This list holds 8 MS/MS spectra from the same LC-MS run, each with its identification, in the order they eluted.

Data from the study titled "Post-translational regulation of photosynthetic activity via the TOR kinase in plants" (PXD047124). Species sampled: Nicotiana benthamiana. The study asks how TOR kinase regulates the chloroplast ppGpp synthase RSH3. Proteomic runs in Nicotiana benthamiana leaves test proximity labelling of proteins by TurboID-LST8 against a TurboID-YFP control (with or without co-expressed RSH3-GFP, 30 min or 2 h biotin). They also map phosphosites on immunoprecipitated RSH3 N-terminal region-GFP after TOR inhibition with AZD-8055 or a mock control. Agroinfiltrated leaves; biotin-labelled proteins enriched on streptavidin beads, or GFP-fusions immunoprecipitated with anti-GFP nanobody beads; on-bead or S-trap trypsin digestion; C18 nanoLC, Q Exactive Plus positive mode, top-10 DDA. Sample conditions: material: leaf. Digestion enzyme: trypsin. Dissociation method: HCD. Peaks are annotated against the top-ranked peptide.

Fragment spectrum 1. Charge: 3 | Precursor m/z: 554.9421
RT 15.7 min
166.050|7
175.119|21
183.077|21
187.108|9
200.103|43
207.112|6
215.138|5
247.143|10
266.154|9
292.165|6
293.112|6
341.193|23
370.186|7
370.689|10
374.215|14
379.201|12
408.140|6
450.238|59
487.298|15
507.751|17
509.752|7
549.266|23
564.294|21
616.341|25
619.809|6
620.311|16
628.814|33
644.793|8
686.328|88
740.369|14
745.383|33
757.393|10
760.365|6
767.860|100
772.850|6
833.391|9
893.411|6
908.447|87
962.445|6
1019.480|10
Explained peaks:
ion	m/z
y(1)	175.119
y(4)²⁺	266.154
b(2)	292.165
y(6)-NH3²⁺	370.689
y(6)²⁺	379.201
internal-YDE	408.140
y(8)²⁺	450.238
y(9)²⁺	507.751
p-NH3³⁺	549.266
y(10)²⁺	564.294
y(11)-H2O²⁺	619.809
y(11)²⁺	628.814
y(12)²⁺	686.328
y(6)-NH3	740.369
y(6)	757.393
y(13)²⁺	767.860
Proposed peptide: KYDEIDAAPEERAR
Certainty: firm
Could also be: n/a
Probable second peptide in the scan: AQYEEIAQR/2 at m/z 554.28, with b(2) 200.103, y(3) 374.215, y(4) 487.298, y(5) 616.341, y(6) 745.383, y(7) 908.447

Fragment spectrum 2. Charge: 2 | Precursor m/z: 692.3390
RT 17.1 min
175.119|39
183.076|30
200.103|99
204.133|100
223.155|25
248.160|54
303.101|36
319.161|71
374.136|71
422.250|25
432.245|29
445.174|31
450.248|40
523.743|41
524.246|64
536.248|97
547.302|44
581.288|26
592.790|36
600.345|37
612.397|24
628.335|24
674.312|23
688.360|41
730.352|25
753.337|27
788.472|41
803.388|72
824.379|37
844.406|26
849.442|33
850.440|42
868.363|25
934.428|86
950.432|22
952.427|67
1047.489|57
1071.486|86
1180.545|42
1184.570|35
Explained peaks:
ion	m/z
b(2)-NH3	183.076
b(2)	200.103
y(2)	204.133
y(3)	319.161
a(4)	422.250
y(4)	432.245
b(4)	450.248
y(10)²⁺	536.248
b(5)	581.288
y(11)²⁺	592.790
y(7)	688.360
b(7)	753.337
y(8)	803.388
b(8)	824.379
y(9)	934.428
b(9)	952.427
y(10)	1071.486
b(11)	1180.545
y(11)	1184.570
Proposed peptide: AQLHMDGAQIDGK
Certainty: firm
Could also be: n/a

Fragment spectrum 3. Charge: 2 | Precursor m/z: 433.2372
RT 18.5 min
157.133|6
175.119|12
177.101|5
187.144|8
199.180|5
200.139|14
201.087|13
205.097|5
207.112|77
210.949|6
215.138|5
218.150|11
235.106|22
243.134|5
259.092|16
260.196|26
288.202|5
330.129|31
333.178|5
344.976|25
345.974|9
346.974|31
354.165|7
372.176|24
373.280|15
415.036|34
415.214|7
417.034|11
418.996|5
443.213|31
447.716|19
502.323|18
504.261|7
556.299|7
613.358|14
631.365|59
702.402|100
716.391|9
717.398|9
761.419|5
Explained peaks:
ion	m/z
internal-AE	201.087
a(2)	207.112
internal-EL-CO	215.138
b(2)	235.106
internal-EL	243.134
internal-EE	259.092
y(2)	260.196
internal-AEE	330.129
internal-EEL-H2O	354.165
internal-EEL	372.176
y(3)	373.280
internal-AEEL	443.213
y(4)	502.323
y(5)-H2O	613.358
y(5)	631.365
y(6)	702.402
Proposed peptide: YAEELIK
Certainty: firm
Could also be: n/a

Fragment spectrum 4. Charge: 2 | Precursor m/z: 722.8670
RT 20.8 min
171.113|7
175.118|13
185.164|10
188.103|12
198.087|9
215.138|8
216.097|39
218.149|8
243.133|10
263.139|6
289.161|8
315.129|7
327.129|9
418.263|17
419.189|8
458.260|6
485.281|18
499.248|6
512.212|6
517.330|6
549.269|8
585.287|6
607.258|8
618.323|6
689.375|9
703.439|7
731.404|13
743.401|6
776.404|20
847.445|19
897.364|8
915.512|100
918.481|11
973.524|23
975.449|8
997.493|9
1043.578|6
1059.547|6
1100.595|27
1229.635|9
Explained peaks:
ion	m/z
a(2)	188.103
b(2)-H2O	198.087
b(2)	216.097
y(2)	218.149
internal-EGQ	315.129
b(3)-H2O	327.129
y(4)	418.263
y(9)²⁺	458.260
b(5)-H2O	512.212
y(5)	517.330
internal-PDSVVS	585.287
y(7)	703.439
y(9)	915.512
y(10)	1043.578
y(11)	1100.595
y(12)	1229.635
Proposed peptide: NTEGQPDSVVSLAK
Certainty: firm
Could also be: n/a

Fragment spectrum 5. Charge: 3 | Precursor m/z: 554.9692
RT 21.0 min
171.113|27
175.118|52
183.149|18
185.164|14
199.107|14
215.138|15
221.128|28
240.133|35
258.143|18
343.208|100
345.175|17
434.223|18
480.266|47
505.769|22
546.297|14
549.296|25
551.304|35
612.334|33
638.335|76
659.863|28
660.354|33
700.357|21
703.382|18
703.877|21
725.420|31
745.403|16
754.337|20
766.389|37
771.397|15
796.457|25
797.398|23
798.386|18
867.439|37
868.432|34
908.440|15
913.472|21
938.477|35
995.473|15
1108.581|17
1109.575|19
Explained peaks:
ion	m/z
internal-LG	171.113
y(1)	175.118
b(2)-H2O	240.133
b(2)	258.143
y(3)	343.208
b(3)	345.175
y(8)²⁺	434.223
y(4)	480.266
p-NH3³⁺	549.296
y(5)	551.304
b(6)	612.334
y(6)	638.335
y(13)²⁺	659.863
y(14)²⁺	703.382
y(14)²⁺+i	703.877
b(7)	725.420
y(7)	766.389
b(8)	796.457
y(8)	867.439
y(9)	938.477
y(11)	1108.581
y(11)+i	1109.575
Proposed peptide: KESPLGLATQSAHPAR
Certainty: firm
Could also be: n/a

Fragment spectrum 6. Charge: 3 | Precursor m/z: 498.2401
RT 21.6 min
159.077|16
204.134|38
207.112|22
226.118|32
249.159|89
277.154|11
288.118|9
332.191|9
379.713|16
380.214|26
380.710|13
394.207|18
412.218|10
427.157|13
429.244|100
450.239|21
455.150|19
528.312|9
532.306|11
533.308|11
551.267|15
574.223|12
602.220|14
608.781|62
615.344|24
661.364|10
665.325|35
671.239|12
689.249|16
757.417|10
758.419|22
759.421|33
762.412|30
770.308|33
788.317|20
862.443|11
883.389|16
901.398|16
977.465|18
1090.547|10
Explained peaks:
ion	m/z
y(2)	204.134
internal-PQ	226.118
a(2)	249.159
b(2)	277.154
y(3)	332.191
y(4)-NH3	412.218
y(4)	429.244
y(8)²⁺	450.239
internal-DSDH	455.150
y(5)	528.312
y(10)²⁺	551.267
y(11)²⁺	608.781
y(6)	615.344
y(12)²⁺	665.325
y(7)	762.412
Proposed peptide: YLDSDHFSVPQGK
Certainty: firm
Could also be: n/a

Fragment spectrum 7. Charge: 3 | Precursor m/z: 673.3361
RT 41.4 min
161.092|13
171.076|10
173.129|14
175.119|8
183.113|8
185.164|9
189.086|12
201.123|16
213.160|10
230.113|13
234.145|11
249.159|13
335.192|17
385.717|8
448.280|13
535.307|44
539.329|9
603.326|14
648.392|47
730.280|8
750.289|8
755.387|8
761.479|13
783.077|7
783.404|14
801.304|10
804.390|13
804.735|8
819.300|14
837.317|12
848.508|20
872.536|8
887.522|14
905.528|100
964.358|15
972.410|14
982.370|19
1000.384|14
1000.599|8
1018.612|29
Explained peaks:
ion	m/z
a(2)	161.092
b(2)-H2O	171.076
internal-SL-CO	173.129
internal-SL-H2O	183.113
b(2)	189.086
internal-SL	201.123
y(2)	234.145
y(3)	335.192
y(4)	448.280
y(5)	535.307
y(6)	648.392
b(9)	750.289
y(7)	761.479
b(10)	837.317
y(8)	848.508
y(9)-H2O	887.522
y(9)	905.528
b(11)-H2O	982.370
b(11)	1000.384
y(10)-H2O	1000.599
y(10)	1018.612
Proposed peptide: STSGGSSADSYIGSLISLTSK
Certainty: firm
Could also be: n/a

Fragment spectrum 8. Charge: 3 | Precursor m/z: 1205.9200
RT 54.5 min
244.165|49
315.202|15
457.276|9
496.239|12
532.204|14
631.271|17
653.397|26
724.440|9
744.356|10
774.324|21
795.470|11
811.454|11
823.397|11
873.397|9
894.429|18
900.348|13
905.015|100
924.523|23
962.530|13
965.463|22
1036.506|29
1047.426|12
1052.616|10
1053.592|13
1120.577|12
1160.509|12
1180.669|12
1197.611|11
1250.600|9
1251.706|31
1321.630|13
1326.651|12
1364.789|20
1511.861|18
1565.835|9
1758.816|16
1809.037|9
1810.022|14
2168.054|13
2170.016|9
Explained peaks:
ion	m/z
y(4)	496.239
b(8)	811.454
y(7)	823.397
y(8)	894.429
b(9)	924.523
y(9)	965.463
y(10)	1036.506
b(10)	1053.592
y(12)	1250.600
y(13)	1321.630
Proposed peptide: ILLDVADALEANEEEILAENEADVAAAQQAGYEK
Certainty: good
Could also be: n/a